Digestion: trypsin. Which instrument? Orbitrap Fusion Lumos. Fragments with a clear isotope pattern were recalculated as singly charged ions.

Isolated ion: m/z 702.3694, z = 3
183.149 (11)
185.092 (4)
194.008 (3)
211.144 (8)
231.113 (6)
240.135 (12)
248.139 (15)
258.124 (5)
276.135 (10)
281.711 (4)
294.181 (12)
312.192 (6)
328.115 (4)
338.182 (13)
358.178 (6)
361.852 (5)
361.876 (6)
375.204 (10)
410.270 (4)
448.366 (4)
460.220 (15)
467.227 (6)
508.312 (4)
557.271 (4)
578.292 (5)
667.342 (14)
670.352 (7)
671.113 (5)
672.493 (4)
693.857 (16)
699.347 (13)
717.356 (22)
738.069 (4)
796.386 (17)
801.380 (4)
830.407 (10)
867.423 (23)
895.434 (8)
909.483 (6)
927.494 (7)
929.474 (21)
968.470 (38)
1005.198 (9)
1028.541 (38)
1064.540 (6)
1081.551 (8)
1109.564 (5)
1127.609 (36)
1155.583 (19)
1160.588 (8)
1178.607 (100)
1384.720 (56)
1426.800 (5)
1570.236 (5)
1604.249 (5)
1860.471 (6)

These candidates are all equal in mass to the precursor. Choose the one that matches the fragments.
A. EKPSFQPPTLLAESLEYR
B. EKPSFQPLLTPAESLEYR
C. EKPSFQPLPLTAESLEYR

Option C, EKPSFQPLPLTAESLEYR. The number of matched b and y ions is 6 for A, 8 for B and 10 for C.

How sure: 0.99
Assignments:
1178.607 y10
968.470 y8
867.423 y7
717.356 b6
796.386 y6
460.220 int(PSFQ)
248.139 int(FQ-CO)
667.342 y5
699.347 b6-H2O
338.182 y2
240.135 b2-H2O
294.181 int(PLT-H2O)
183.149 int(PL-CO)
276.135 int(FQ)
1081.551 y9
211.144 int(PL)
1160.588 y10-H2O
927.494 b8
670.352 int(PSFQPL)
467.227 y3
909.483 b8-H2O
312.192 int(PLT)
557.271 int(PSFQP)
185.092 int(PS)